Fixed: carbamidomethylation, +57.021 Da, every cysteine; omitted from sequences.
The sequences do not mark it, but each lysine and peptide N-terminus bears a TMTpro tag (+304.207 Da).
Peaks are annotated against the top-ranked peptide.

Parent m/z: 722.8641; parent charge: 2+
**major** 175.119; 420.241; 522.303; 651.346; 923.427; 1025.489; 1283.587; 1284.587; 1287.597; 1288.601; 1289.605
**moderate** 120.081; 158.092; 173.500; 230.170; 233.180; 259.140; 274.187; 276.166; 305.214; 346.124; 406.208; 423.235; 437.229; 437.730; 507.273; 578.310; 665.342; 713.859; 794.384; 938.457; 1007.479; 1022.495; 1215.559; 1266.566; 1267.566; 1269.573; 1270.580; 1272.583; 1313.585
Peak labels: 1025.489 is y9, 175.119 is y1, 923.427 is b6, 522.303 is y4, 420.241 is b1, 651.346 is y5, 794.384 is b5, 1022.495 is b7, 259.140 is y2-NH3, 578.310 is b3, 406.208 is y3-NH3, 423.235 is y3, 158.092 is y1-NH3, 120.081 is immonium F, 346.124 is internal SEE, 305.214 is tag ion, 665.342 is b4, 276.166 is y2, 507.273 is b2, 1007.479 is y9-H2O, 713.859 is p-H2O++, 938.457 is y8
ID: DSASEEVFTR (99%)
Calculated monoisotopic mass: 1443.7166 Da
Mass error: -2.1 ppm
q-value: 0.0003
Protein's organism: Rattus norvegicus
Precursor neutral mass: 1443.714 Da

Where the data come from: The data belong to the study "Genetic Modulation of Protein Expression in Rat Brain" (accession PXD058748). The sample comes from Rattus norvegicus. Conditions of this sample: material: whole brain. Proteolytic enzyme: trypsin. Data were collected with HCD fragmentation on Orbitrap Fusion.